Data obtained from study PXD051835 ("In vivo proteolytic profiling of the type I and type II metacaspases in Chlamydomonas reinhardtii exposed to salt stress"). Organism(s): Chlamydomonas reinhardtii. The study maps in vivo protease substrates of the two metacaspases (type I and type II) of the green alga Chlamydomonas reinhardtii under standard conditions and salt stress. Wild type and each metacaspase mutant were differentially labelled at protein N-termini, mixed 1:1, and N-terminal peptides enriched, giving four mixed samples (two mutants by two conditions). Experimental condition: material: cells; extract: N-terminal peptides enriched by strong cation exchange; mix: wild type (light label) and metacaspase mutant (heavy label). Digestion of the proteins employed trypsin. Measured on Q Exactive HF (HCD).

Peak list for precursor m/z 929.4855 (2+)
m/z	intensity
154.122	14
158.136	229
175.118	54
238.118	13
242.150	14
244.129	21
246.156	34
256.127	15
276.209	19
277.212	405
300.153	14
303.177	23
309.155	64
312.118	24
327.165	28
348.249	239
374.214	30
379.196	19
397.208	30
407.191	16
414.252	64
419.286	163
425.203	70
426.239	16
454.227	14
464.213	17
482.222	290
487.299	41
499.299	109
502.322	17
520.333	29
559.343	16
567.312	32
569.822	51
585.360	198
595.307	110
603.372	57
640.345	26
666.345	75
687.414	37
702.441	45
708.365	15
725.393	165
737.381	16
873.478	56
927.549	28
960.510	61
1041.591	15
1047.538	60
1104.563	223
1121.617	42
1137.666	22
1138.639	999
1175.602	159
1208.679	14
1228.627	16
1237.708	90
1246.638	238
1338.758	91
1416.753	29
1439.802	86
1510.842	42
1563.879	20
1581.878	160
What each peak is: 175.118 = y1, 246.156 = y2, 374.214 = y3, 487.299 = y4, 687.414 = y6, 873.478 = y8, 960.510 = y9, 1047.538 = y10, 1104.563 = y11, 1175.602 = y12, 1246.638 = y13, 1416.753 = y15, 1228.627 = y13-18, 312.118 = b3-17, 425.203 = b4-17, 482.222 = b5-17, 595.307 = b6-17, 666.345 = b7-17, 737.381 = b8-17, 242.150 = int(GIA), 300.153 = int(ELG)
First choice: QAELGIAAGSSGESILQAR
Estimated probability: 99%
Elemental formula: C77H132N24O29 | Theoretical neutral mass: 1856.9592 Da | Precursor error: -1.5 ppm | Cleavages seen: 12 of 18 | Protein match: Uncharacterized protein (CHLRE_07g333150v5, A0A2K3DK07) | Residues: 175-193 | Taxon: Chlamydomonas reinhardtii | Measured neutral mass: 1856.956 Da | Order not fixed by the main ion series: Q1-L4, G5-I6, G12-E13, S14-I15